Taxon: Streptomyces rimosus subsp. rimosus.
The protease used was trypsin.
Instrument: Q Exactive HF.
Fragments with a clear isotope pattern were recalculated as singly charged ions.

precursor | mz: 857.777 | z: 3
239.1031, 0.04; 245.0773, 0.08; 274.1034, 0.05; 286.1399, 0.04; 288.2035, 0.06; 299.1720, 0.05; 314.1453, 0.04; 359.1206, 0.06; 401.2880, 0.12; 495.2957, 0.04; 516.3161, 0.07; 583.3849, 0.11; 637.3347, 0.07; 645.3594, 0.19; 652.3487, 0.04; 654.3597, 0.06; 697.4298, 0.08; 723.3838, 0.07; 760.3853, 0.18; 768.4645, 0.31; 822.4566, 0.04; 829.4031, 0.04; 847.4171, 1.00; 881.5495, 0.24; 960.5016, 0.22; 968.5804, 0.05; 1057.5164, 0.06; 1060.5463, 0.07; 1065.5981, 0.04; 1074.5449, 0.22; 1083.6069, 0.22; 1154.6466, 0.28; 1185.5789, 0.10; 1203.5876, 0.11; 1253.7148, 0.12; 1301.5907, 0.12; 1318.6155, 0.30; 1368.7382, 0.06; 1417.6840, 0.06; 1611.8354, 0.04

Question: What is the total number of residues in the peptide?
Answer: Number of residues: 23.

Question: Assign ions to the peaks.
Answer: {"y2": 288.2035, "y3": 401.2880, "y4": 516.3161, "y5": 645.3594, "y6": 760.3853, "y7": 847.4171, "y8": 960.5016, "y9": 1074.5449, "y10": 1203.5876, "y11": 1318.6155, "y12": 1417.6840, "b5": 583.3849, "b6": 697.4298, "b7": 768.4645, "b8": 881.5495, "b9": 968.5804, "b10": 1083.6069, "b11": 1154.6466, "b12": 1253.7148, "b13": 1368.7382, "b15": 1611.8354, "y7-H2O": 829.4031, "y9-NH3": 1057.5164, "y10-H2O": 1185.5789, "y11-NH3": 1301.5907, "b10-H2O": 1065.5981, "internal DE": 245.0773, "internal SDA": 274.1034, "internal DAV": 286.1399, "internal INA": 299.1720, "internal DEN": 359.1206}

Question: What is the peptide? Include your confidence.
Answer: KLDLINAISDAVDENISDEDILR
Match confidence: 0.99
Other contenders: none found

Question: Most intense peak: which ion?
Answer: For m/z 847.4171, the assignment is y7: the last 7 residues (SDEDILR), charge 1+.

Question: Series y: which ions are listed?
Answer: y2, y3, y4, y5, y6, y7, y8, y9, y10, y11 and y12.

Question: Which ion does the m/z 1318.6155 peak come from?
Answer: The ion y11 accounts for m/z 1318.6155: the last 11 residues (DENISDEDILR), charge 1+.

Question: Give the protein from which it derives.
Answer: Dihydroxy-acid dehydratase (ilvD, A0ABY3Z167), residues 172 to 194.